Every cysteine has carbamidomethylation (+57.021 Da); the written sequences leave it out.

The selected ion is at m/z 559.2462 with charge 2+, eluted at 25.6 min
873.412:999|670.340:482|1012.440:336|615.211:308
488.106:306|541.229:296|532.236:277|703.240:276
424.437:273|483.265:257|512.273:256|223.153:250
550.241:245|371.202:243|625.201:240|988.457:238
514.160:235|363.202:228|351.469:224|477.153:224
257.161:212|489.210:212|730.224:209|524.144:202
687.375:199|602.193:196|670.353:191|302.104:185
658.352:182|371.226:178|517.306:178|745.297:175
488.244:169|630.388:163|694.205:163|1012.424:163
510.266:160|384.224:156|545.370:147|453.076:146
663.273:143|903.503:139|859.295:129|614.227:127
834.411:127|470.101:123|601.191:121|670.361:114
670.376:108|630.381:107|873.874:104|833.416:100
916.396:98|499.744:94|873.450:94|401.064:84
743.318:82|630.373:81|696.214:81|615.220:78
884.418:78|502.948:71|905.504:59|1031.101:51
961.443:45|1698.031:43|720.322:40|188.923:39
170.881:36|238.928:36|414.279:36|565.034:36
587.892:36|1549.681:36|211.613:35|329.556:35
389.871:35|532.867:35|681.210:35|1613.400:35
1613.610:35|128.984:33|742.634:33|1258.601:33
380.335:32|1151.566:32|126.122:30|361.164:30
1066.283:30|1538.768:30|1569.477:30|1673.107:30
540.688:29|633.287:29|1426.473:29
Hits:
#1 DEY(ph)IEQLK [almost certain]
Theoretical neutral mass: 1116.4740 Da
Intensity explained: 16%
Bond coverage: 3 of 7
Protein match: Cytoskeleton-associated protein 5 (CKAP5, Q14008)
Position in protein: 1190-1197
Taxon: Homo sapiens
Neutral mass: 1116.478 Da
Peaks accounted for: y6 873.412 | b3 488.106 | parent-H2O^2 550.241 | y3-NH3 371.226 | b3-H2O 470.101 | b4 601.191 | y5 630.381

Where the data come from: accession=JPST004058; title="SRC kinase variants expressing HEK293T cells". Species sampled: Homo sapiens. Recorded for this sample: strain: HEK293T; material: cell lysate; extract: TiO2 phosphopeptide enrichment. The proteins had been digested by trypsin.